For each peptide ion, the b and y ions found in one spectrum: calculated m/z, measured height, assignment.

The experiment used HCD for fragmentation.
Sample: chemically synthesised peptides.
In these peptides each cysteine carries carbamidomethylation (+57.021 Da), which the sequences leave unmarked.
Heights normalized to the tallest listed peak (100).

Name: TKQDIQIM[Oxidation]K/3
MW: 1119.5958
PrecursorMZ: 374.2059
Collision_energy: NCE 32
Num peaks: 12
147.113 26 y1
204.120 1 y3^2+
230.150 87 b2
237.121 18 b4^2+
293.663 2 b5^2+
294.148 70 y2
358.208 23 b3
407.232 43 y3
473.235 100 b4
535.291 15 y4
586.320 9 b5
714.378 2 b6

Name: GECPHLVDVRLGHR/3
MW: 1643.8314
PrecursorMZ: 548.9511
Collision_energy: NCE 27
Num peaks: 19
175.119 4 y1
187.071 3 b2
319.696 1 y5^2+
347.102 6 b3
369.230 100 y6^2+
426.744 1 y7^2+
444.155 1 b4
476.278 3 y8^2+
482.283 1 y4
532.820 6 y9^2+
581.214 2 b5
582.285 1 b10^2+
601.349 6 y10^2+
649.876 48 y11^2+
694.298 2 b6
729.891 10 y12^2+
735.867 2 b13^2+
793.366 1 b7
908.393 22 b8

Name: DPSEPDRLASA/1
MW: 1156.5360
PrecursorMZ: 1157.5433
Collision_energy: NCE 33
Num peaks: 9
213.087 1 b2
429.162 1 b4
517.309 12 y5
729.389 13 y7
797.342 1 b7
858.432 1 y8
910.427 1 b8
945.464 2 y9
1042.516 100 y10

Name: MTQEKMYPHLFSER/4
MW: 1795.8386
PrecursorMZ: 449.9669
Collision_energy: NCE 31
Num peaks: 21
175.119 19 y1
233.095 4 b2
304.162 2 y2
326.177 3 y5^2+
391.194 26 y3
394.706 24 y6^2+
436.557 3 y10^3+
443.233 41 y7^2+
522.257 6 y12^3+
524.764 18 y8^2+
538.262 100 y4
555.940 82 y13^3+
590.284 13 y9^2+
651.346 73 y5
654.332 15 y10^2+
718.853 19 y11^2+
788.405 16 y6
885.458 31 y7
912.395 2 b7
1048.521 9 y8
1179.562 6 y9

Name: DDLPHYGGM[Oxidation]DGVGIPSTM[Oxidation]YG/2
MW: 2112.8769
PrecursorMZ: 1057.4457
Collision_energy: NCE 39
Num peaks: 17
231.061 8 b2
239.103 34 y2
344.145 32 b3
386.138 63 y3
441.198 25 b4
487.186 20 y4
578.257 100 b5
671.271 76 y6
741.320 50 b6
798.342 24 b7
855.363 18 b8
938.398 5 b18^2+
1117.426 7 b10
1174.447 10 b11
1273.515 7 b12
1330.537 16 b13
1443.621 8 b14

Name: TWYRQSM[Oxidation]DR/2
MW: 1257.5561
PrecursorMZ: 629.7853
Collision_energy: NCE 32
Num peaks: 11
175.119 100 y1
288.134 44 b2
290.146 9 y2
437.181 3 y3
486.222 6 y7^2+
524.213 5 y4
607.299 15 b4
652.272 10 y5
735.357 4 b5
822.389 6 b6
1084.452 22 b8

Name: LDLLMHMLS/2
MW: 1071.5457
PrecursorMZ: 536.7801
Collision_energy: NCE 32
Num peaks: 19
106.050 26 y1
110.071 22 immonium H
219.134 11 y2
229.118 100 b2
342.202 48 b3
350.174 4 y3
362.197 13 b6^2+
422.725 2 y7^2+
427.717 2 b7^2+
455.286 5 b4
487.233 62 y4
586.327 5 b5
618.274 51 y5
723.386 40 b6
731.358 41 y6
844.442 51 y7
854.426 67 b7
959.469 52 y8
967.510 7 b8

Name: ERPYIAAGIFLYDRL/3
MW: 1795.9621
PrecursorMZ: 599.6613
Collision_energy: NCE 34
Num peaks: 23
132.102 18 y1
286.151 3 b2
288.203 21 y2
330.179 3 b5^2+
340.192 4 y5^2+
365.698 14 b6^2+
401.216 7 b7^2+
403.230 12 y3
429.727 6 b8^2+
486.269 4 b9^2+
546.267 10 b4
566.293 93 y4
659.351 18 b5
679.377 57 y5
730.388 25 b6
801.425 8 b7
826.446 93 y6
858.447 100 b8
939.530 9 y7
971.531 40 b9
996.551 14 y8
1067.588 6 y9
1118.599 8 b10

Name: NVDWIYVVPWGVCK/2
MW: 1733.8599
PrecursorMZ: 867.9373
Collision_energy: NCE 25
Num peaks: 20
147.113 2 y1
214.119 24 b2
307.143 10 y2
329.146 33 b3
406.212 2 y3
463.233 8 y4
515.225 46 b4
628.309 28 b5
649.313 3 y5
703.868 1 y11^2+
746.365 94 y6
791.372 15 b6
845.434 49 y7
890.441 16 b7
944.502 36 y8
989.509 13 b8
1107.566 100 y9
1220.650 32 y10
1406.729 8 y11
1521.756 11 y12